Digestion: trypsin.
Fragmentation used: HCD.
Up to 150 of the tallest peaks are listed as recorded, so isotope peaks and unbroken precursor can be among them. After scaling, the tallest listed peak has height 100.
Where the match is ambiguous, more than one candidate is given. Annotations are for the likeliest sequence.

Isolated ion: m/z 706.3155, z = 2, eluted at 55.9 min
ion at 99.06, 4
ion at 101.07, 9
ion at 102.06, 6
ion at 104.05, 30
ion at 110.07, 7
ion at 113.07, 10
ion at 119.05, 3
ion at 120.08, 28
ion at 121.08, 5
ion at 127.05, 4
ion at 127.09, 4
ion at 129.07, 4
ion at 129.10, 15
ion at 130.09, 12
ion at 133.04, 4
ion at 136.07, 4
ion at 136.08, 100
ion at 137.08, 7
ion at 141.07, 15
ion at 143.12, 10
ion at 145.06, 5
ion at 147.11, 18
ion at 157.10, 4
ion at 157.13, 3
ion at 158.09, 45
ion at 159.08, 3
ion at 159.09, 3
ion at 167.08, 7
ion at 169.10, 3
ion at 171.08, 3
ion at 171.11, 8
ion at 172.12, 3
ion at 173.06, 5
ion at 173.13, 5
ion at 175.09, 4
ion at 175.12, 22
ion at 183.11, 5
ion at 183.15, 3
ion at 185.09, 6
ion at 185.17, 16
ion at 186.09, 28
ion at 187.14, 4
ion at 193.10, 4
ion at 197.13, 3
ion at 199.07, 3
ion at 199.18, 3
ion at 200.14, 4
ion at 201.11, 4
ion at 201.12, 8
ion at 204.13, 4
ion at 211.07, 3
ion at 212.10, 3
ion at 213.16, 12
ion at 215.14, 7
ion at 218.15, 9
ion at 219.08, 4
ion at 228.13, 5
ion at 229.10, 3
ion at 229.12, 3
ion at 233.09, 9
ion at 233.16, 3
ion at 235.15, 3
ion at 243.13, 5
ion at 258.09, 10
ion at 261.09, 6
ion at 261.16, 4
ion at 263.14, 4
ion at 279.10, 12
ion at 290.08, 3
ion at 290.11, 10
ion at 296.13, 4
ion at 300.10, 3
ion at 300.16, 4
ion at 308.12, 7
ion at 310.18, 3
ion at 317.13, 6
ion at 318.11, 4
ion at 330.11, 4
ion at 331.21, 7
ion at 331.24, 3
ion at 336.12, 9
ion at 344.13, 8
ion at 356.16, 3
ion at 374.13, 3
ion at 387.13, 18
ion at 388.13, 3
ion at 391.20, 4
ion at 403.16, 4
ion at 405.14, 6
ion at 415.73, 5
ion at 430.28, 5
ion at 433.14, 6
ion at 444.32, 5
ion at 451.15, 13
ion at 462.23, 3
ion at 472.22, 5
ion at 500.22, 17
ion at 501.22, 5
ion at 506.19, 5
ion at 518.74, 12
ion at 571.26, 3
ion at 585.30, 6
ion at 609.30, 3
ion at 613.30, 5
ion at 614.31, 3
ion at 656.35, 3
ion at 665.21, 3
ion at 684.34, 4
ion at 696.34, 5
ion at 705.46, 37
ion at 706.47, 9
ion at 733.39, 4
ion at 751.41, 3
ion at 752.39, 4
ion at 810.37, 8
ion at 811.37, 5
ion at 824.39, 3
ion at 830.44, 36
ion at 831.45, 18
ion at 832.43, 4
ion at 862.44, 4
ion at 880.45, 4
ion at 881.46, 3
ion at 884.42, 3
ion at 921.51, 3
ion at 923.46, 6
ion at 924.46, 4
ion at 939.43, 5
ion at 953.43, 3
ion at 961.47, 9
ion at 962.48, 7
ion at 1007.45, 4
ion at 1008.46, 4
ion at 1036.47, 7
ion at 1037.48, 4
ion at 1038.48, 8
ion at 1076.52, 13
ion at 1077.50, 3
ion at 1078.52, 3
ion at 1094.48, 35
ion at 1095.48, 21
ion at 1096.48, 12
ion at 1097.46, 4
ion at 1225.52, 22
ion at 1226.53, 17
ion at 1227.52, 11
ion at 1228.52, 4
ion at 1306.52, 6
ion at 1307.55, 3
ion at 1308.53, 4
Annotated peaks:
y1	147.11
y2	218.15
y3	331.24
y4	444.32
y6	733.39
y7	830.44
y7++	415.73
y8	961.47
y9	1076.52
b2	173.06
b3	336.12
b4	451.15
y1-H2O	129.10
y1-NH3	130.09
y2-H2O	200.14
y2-NH3	201.12
b3-H2O	318.11
b4-H2O	433.14
a2	145.06
a3	308.12
int DMP	344.13
int PC(cam)E	387.13
int C(cam)EL	403.16
int PC(cam)EL	500.22
int PC(cam)ELL	613.30
int PC(cam)ELLA	684.34
imm(E)	102.06
imm(M)	104.05
imm(C(cam))	133.04
imm(Y)	136.08
imm(Y) isotope	137.08
int PC(cam)E isotope	388.13
int PC(cam)EL isotope	501.22
int PC(cam)ELL isotope	614.31
y7 isotope	831.45
y8 isotope	962.48
Plausible peptides:
#1 N(deam)GYDMPC(cam)ELLAK (confidence 0.98)
Modifications: deamidation on N1 and carbamidomethylation on C7 | Formula: C60H94N14O21S2 | Precursor neutral mass: 1410.616 Da